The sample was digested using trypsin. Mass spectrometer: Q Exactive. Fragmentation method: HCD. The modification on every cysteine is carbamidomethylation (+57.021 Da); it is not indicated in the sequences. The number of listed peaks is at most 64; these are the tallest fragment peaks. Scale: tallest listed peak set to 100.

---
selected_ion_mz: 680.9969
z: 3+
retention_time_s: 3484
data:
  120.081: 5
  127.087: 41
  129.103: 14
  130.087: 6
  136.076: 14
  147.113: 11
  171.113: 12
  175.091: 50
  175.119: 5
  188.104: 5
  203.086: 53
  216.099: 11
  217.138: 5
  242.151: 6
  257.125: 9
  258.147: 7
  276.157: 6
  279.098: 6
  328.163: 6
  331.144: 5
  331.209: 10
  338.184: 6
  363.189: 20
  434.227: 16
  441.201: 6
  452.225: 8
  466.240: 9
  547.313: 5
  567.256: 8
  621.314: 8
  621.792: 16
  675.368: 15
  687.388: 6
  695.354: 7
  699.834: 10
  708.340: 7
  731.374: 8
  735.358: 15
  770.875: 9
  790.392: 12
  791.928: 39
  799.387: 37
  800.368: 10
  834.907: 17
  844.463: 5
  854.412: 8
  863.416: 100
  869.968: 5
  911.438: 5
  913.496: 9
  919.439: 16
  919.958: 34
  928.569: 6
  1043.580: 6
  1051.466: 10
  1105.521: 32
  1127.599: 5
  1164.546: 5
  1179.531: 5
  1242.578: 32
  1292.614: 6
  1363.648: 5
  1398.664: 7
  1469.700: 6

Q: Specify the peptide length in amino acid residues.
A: 20 residues.

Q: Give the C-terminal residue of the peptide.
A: The residue is lysine (K).

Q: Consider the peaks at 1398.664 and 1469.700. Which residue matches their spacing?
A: The gap is 71.036, which matches alanine (A), residue mass 71.037.

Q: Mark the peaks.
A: {"863.416": "y17++", "203.086": "b2+", "175.091": "a2+", "799.387": "y15++", "919.958": "y18++", "1105.521": "y9+", "1242.578": "y10+", "363.189": "y3+", "834.907": "y16++", "621.792": "y10++", "434.227": "y4+", "919.439": "y8+", "675.368": "y6+", "735.358": "y13++", "129.103": "y1-H2O+", "790.392": "y7+", "171.113": "internal IG", "147.113": "y1+", "699.834": "y12++", "770.875": "y14++", "257.125": "internal GAGA", "854.412": "y17-H2O++", "1398.664": "y12+", "258.147": "y2-H2O+", "276.157": "y2+", "130.087": "y1-NH3+", "242.151": "internal QL", "1469.700": "y13+", "338.184": "y6++", "547.313": "y5+", "911.438": "y18-NH3++"}

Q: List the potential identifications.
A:
1. AMIGAGAAGVHWEDQLASEK 99%

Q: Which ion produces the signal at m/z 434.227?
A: The peak at m/z 434.227 comes from y4+, that is, the last 4 residues (ASEK), charge 1+.

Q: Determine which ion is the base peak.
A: For m/z 863.416, the assignment is y17++: the last 17 residues (GAGAAGVHWEDQLASEK), charge 2+.

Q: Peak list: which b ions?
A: b2.

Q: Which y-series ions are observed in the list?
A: y1, y2, y3, y4, y5, y6, y7, y8, y9, y10, y12, y13, y14, y15, y16, y17 and y18.